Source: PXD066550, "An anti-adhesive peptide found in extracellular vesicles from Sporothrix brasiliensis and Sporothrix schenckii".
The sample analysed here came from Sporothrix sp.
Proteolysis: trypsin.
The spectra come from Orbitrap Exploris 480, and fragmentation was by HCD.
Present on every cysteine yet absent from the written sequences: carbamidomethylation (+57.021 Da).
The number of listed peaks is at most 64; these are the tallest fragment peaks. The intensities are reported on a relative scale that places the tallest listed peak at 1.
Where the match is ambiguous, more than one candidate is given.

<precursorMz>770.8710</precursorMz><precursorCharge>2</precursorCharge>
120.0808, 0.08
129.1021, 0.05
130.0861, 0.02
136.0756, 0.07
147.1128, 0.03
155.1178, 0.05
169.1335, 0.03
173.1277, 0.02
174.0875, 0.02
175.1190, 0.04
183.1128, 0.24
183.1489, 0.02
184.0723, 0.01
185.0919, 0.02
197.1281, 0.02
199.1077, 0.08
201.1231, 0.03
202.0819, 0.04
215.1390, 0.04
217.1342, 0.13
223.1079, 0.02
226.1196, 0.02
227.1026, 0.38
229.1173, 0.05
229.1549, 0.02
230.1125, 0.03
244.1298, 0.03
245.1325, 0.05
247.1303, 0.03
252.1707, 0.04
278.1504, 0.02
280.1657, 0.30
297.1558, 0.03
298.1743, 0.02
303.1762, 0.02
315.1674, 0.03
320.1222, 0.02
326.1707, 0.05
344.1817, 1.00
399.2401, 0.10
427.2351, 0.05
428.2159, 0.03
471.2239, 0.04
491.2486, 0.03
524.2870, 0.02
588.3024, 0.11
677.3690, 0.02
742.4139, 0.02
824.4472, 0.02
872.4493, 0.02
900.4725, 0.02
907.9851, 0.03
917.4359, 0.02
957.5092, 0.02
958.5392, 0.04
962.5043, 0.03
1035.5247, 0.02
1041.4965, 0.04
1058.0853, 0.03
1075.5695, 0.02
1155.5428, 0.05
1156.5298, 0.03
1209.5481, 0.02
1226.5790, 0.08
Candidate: NSIANGCFFNIGAR (confidence 45%); alternatively NSIANGCFFNLGAR (confidence 45%)
Marked peaks for the leading candidate: [(175.1190, "y1"), (303.1762, "y3"), (677.3690, "y6"), (824.4472, "y7"), (1041.4965, "y9"), (1155.5428, "y10"), (1226.5790, "y11"), (202.0819, "b2"), (315.1674, "b3"), (399.2401, "y4-NH3"), (1209.5481, "y11-NH3"), (184.0723, "b2-H2O"), (297.1558, "b3-H2O"), (174.0875, "a2"), (120.0808, "imm F")]